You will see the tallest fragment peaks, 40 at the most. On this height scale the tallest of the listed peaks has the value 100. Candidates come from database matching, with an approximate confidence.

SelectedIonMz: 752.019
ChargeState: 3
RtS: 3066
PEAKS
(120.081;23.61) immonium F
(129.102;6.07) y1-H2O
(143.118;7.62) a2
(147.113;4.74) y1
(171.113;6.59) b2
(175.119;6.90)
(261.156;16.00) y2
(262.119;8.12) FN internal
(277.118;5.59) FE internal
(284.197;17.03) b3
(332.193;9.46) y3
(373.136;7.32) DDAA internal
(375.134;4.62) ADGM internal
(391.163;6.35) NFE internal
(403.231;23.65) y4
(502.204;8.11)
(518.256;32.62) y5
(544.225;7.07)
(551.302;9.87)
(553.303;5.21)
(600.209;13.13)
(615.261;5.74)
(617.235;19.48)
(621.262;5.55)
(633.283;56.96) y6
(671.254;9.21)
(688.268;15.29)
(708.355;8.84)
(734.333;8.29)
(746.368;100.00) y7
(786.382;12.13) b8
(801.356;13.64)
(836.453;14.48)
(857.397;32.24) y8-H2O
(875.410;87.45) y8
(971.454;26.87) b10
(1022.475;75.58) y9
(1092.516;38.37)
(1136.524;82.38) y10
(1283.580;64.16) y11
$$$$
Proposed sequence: GLIADGMQNAFNFELDDAANK
Certainty: very high, 99%
Cleavages seen: 14 of 20
Neutral mass: 2253.035 Da
Order taken from the database: G1-L2, A4-Q8, N9-A10

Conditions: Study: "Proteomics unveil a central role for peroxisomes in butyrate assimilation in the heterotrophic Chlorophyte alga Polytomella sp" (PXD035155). Origin (species): Polytomella sp. SAG 198.80. The sample: strain: SAG 198.80; material: cells; medium: HBP medium with butyrate (1 gC/L); time: exponential growth phase. enzyme=trypsin. Source instrument: Q Exactive HF.